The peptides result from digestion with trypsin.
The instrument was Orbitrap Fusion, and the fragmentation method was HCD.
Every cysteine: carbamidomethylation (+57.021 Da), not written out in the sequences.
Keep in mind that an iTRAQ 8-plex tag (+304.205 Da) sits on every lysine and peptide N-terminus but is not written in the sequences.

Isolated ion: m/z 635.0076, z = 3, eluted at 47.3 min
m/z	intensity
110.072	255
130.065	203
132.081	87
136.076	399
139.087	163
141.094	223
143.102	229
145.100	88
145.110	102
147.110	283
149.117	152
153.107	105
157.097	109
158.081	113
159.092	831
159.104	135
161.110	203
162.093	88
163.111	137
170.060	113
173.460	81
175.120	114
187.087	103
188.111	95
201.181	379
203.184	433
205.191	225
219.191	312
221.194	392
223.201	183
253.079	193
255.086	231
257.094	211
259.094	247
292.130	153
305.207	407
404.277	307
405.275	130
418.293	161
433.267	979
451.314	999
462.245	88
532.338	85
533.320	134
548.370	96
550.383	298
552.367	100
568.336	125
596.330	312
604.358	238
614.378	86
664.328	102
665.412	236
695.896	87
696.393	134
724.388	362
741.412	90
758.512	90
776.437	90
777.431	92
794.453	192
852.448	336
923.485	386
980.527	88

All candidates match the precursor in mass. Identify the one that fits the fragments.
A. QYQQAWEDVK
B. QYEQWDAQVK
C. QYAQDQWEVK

The answer is A, QYQQAWEDVK. Matching the b and y ions to the spectrum gives 10 for A, 4 for B and 4 for C.

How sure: 99%
Fragment ions: 451.314 = y1; 550.383 = y2; 665.412 = y3; 794.453 = y4; 980.527 = y5; 433.267 = b1; 596.330 = b2; 724.388 = b3; 852.448 = b4; 923.485 = b5; 776.437 = y4-H2O; 777.431 = y4-NH3; 405.275 = a1; 568.336 = a2; 696.393 = a3; 136.076 = imm(Y); 159.092 = imm(W)